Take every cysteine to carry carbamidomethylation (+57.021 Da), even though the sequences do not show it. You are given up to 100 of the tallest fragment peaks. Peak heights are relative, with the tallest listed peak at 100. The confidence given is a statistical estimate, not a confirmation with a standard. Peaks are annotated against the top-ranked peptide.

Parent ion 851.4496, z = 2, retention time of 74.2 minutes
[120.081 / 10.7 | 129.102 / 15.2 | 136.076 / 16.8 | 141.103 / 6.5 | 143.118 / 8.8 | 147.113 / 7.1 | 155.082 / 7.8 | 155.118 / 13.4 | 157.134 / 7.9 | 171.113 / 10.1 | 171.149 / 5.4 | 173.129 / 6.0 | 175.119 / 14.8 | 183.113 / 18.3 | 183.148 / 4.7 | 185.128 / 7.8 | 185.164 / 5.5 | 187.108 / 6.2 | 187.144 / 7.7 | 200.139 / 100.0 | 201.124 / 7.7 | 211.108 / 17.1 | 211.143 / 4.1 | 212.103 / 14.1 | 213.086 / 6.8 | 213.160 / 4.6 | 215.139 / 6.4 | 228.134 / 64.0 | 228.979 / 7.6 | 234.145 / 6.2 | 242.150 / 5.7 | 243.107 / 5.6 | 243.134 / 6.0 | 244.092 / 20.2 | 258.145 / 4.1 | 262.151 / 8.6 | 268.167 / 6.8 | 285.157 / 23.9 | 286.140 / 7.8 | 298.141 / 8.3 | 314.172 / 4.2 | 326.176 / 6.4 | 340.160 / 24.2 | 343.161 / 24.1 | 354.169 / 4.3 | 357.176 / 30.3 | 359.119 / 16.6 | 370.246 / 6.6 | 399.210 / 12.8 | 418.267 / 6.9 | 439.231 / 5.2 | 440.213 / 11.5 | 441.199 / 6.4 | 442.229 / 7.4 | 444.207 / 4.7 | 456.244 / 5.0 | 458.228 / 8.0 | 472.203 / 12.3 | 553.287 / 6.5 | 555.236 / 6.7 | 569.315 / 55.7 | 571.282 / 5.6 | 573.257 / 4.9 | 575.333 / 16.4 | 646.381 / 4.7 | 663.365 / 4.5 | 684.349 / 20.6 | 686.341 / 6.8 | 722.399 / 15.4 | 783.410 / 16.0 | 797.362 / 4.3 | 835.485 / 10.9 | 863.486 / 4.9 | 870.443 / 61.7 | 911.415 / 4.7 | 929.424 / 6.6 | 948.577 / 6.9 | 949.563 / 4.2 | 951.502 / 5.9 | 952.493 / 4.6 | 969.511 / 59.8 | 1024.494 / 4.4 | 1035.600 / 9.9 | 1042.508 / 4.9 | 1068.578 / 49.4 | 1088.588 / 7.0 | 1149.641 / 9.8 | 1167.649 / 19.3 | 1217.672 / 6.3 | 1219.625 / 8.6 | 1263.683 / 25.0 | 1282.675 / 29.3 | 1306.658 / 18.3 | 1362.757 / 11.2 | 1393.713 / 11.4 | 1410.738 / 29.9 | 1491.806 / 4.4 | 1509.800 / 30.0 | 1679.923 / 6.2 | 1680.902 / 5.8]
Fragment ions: 175.119 y(1), 575.333 y(5), 722.399 y(6), 835.485 y(7), 948.577 y(8), 1035.600 y(9), 1149.641 y(10), 1263.683 y(11), 1362.757 y(12), 212.103 b(2), 340.160 b(3), 439.231 b(4), 1509.800 b(14)-H2O, 120.081 F immonium
Best match: PNQVNNSLIFPGVFR
Conf.: 90%
Other contenders: none close
PTMs: none | Bonds covered: 10 of 14 | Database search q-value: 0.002 | Measured neutral mass: 1700.885 Da

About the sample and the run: Digested with trypsin. Instrument: Orbitrap Exploris 480, HCD.